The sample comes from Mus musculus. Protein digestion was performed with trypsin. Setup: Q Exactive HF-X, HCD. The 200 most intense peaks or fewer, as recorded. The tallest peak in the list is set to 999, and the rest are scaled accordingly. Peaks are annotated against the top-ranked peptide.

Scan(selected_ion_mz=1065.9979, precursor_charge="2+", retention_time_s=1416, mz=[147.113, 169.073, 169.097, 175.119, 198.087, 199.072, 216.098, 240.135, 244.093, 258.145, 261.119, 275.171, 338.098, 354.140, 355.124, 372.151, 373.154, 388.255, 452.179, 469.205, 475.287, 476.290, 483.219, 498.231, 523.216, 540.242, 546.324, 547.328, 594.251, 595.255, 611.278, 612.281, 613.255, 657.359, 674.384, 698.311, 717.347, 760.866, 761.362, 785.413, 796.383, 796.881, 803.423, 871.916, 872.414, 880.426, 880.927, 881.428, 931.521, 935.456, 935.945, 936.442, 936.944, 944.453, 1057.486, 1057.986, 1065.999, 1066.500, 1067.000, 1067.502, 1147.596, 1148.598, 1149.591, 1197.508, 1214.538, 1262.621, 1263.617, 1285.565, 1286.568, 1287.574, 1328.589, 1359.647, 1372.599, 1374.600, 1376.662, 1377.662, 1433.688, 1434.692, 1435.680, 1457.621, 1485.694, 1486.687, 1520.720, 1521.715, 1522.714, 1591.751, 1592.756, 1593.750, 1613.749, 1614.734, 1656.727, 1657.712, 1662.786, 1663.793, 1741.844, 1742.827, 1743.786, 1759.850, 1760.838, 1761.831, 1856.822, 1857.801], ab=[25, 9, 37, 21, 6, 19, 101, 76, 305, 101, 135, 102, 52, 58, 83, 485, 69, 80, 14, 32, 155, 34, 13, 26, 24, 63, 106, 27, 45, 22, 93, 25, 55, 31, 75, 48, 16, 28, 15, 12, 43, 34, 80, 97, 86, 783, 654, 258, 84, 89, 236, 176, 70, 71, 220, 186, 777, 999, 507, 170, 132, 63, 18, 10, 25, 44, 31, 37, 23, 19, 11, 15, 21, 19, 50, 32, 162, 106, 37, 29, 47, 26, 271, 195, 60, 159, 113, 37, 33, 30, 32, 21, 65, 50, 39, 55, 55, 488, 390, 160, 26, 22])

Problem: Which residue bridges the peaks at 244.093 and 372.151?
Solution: With a residue mass of 128.059, glutamine (Q) matches the gap of 128.058.

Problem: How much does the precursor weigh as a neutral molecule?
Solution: 2129.981 Da. Working: subtract the proton mass 1.00728 from the m/z, then multiply by 2.

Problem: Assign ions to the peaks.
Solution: 147.113 y1 +K | 275.171 y2 +Q | 388.255 y3 +L | 475.287 y4 +S | 546.324 y5 +A | 674.384 y6 +Q | 803.423 y7 +E | 931.521 y8 +K | 1147.596 y10 +SE | 1262.621 y11 +D | 1376.662 y12 +N | 1433.688 y13 +G | 717.347 y13^2+ | 1520.720 y14 +S | 760.866 y14^2+ | 1591.751 y15 +A | 796.383 y15^2+ | 1662.786 y16 +A | 1759.850 y17 +P | 880.426 y17^2+ | 944.453 y18^2+ +Q | 244.093 b2 +NE | 372.151 b3 +Q | 469.205 b4 +P | 540.242 b5 +A | 611.278 b6 +A | 698.311 b7 +S | 1457.621 b14 | 1856.822 b18 | 258.145 y2-NH3 | 657.359 y6-NH3 | 785.413 y7-H2O | 1359.647 y12-NH3 | 1741.844 y17-H2O | 1742.827 y17-NH3 | 871.916 y17-NH3^2+ | 935.456 y18-H2O^2+ | 935.945 y18-NH3^2+ | 354.140 b3-H2O | 355.124 b3-NH3 | 452.179 b4-NH3 | 523.216 b5-NH3 | 594.251 b6-NH3 | 216.098 a2 | 1057.486 parent-NH3^2+ | 1065.999 parent^2+ | 169.097 PA internal | 240.135 PAA internal | 498.231 PAASGN internal | 373.154 b3 13C | 476.290 y4 13C | 547.328 y5 13C | 595.255 b6-NH3 13C | 612.281 b6 13C | 761.362 y14^2+ 13C | 796.881 y15^2+ 13C | 872.414 y17-NH3^2+ 13C | 880.927 y17^2+ 13C | 881.428 y17^2+ 13C2 | 936.442 y18-NH3^2+ 13C | 936.944 y18-NH3^2+ 13C2 | 1057.986 parent-NH3^2+ 13C | 1066.500 parent^2+ 13C | 1067.000 parent^2+ 13C2 | 1067.502 parent^2+ 13C3 | 1148.598 y10 13C | 1149.591 y10 13C2 | 1263.617 y11 13C | 1377.662 y12 13C | 1434.692 y13 13C | 1521.715 y14 13C | 1522.714 y14 13C2 | 1592.756 y15 13C | 1593.750 y15 13C2 | 1663.793 y16 13C | 1760.838 y17 13C | 1761.831 y17 13C2

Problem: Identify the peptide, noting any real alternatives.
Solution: NEQPAASGNDSEKEQASLQK
Match probability: 0.99

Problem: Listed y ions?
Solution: y1, y2, y3, y4, y5, y6, y7, y8, y10, y11, y12, y13, y14, y15, y16, y17 and y18.

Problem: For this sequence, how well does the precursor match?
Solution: The calculated m/z equals 1065.9985; accordingly, the error equals -0.6 ppm.

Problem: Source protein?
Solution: Aurora kinase A (Aurka, P97477), residues 91 to 110.